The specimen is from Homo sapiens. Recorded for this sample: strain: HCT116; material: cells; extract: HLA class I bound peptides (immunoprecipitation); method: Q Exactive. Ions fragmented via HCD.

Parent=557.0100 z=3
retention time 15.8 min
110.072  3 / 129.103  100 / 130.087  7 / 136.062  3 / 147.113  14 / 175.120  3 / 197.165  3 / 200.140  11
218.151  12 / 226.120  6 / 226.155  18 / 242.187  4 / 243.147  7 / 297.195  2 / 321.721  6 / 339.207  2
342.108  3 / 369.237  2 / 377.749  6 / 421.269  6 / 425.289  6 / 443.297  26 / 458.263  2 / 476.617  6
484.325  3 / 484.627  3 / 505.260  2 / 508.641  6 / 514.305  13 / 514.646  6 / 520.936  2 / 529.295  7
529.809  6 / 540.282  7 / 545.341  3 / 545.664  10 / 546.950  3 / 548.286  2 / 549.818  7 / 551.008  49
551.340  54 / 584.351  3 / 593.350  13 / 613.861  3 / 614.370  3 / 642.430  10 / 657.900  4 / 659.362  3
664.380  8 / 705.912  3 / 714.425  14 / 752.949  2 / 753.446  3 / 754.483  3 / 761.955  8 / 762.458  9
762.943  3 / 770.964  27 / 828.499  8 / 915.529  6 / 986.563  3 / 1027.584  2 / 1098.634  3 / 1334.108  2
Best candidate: KLNKKAASGEAKPKAK
Est. probability: 99%
Lower-ranked matches: nothing close
PTMs: none | Chemical formula: C73H133N23O21 | Monoisotopic mass: 1668.0046 Da | Precursor error: +2.1 ppm | Share of listed intensity explained: 84% | Neutral mass: 1668.008 Da | Order not fixed by the main ion series: N3-K4, G9-E10, P13-K14
Ion assignments:
- y1-H2O, 129.103
- y1-NH3, 130.087
- y1, 147.113
- y2-H2O, 200.140
- y2, 218.151
- int. KP, 226.155
- b2, 242.187
- int. NK, 243.147
- int. AKP, 297.195
- y6²⁺, 321.721
- b3-NH3, 339.207
- b7-NH3²⁺, 369.237
- b7²⁺, 377.749
- b8²⁺, 421.269
- y4-H2O, 425.289
- y4, 443.297
- y9²⁺, 458.263
- y14³⁺, 476.617
- b4, 484.325
- b10²⁺, 514.305
- y11²⁺, 529.295
- b11²⁺, 549.818
- precursor-H2O³⁺, 551.008
- precursor-NH3³⁺, 551.340
- y12-H2O²⁺, 584.351
- y12²⁺, 593.350
- b12²⁺, 613.861
- y6, 642.430
- y14-NH3²⁺, 705.912
- y14²⁺, 714.425
- b15-H2O²⁺, 752.949
- b15-NH3²⁺, 753.446
- b7, 754.483
- b15²⁺, 761.955
- y15-NH3²⁺, 762.458
- y15²⁺, 770.964
- y8, 828.499
- y9, 915.529
- y10, 986.563
- b10, 1027.584
- b11, 1098.634